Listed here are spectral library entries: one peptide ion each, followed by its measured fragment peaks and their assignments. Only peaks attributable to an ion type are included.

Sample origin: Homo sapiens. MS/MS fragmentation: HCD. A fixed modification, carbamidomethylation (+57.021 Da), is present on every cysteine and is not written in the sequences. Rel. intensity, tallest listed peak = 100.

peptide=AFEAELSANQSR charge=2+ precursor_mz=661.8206
101.071 17 Imm-Q
102.055 23 Imm-E
120.081 61 Imm-F
173.092 6 internal EA-CO
173.128 3 internal LS-CO
175.119 23 y1
183.076 9 internal EA-H2O
186.088 2 internal AN
191.118 100 a2
201.086 16 internal EA
201.122 8 internal LS
215.138 6 internal EL-CO
219.113 84 b2
243.133 7 internal EL
249.123 9 internal FE-CO
262.150 8 y2
277.118 14 internal FE
312.120 14 internal EAE-H2O
314.171 3 internal AEL
320.160 3 a3
330.129 9 internal EAE
348.155 43 b3
390.208 8 y3
419.189 11 b4
504.252 25 y4
520.240 3 a5
548.229 8 b5
575.289 36 y5
644.306 9 y6-H2O
645.294 4 y6-NH3
775.404 75 y7
904.446 50 y8
957.467 3 y9-H2O
975.484 63 y9
1061.488 4 b10
1087.502 4 y10-NH3
1104.526 31 y10
ID confidence: 99%

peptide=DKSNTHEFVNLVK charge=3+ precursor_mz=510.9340
110.071 26 Imm-H
120.081 26 Imm-F
129.102 100 y1-H2O
130.086 41 y1-NH3
147.113 40 y1
200.140 8 internal NL-CO
202.083 3 internal SN
214.118 4 internal VN
226.118 31 b2-H2O
227.102 4 b2-NH3
228.134 7 internal NL
239.114 4 internal TH
244.129 9 b2
246.181 16 y2
249.123 10 internal EF-CO
277.118 4 internal EF
313.151 3 b3-H2O
327.203 8 internal VNL
333.154 4 b6-H2O^2
342.160 3 b6^2
359.262 3 y3
361.187 8 internal FVN
406.680 2 b7^2
440.191 3 internal SNTH
473.307 9 y4
474.269 3 internal FVNL
480.214 8 b8^2
493.278 4 y8^2
505.263 3 parent-NH3^3
520.743 3 b9-H2O^2
529.753 9 b9^2
546.251 2 b5
572.378 10 y5
577.765 4 b10-H2O^2
578.263 9 b10-NH3^2
586.767 15 b10^2
635.336 3 y11-H2O^2
635.829 3 y11-NH3^2
643.313 7 b11^2
644.334 14 y11^2
665.304 3 b6-H2O
683.308 3 b6
719.446 18 y6
848.492 14 y7
ID confidence: 99%